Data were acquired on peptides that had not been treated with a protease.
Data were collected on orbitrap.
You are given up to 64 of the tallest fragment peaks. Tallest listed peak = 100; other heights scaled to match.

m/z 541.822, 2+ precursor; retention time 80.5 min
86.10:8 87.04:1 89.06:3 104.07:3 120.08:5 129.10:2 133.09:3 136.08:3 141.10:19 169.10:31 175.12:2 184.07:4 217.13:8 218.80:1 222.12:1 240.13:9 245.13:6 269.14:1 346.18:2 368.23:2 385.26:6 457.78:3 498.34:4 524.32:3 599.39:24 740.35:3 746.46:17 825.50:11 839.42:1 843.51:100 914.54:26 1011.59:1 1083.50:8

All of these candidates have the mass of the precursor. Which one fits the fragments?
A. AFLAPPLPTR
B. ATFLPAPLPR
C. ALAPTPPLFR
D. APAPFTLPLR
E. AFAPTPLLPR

Option D.

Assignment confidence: 0.99
Assignments: 843.51 is y7 | 169.10 is b2 | 914.54 is y8 | 599.39 is y5 | 141.10 is a2 | 746.46 is y6 | 825.50 is y7-H2O | 240.13 is b3 | 86.10 is L/I immonium | 217.13 is internal-PF-CO | 385.26 is y3 | 245.13 is internal-PF | 120.08 is F immonium | 498.34 is y4 | 457.78 is y8^2+ | 175.12 is y1 | 346.18 is internal-PFT | 368.23 is y3-NH3 | 222.12 is b3-H2O | 1011.59 is y9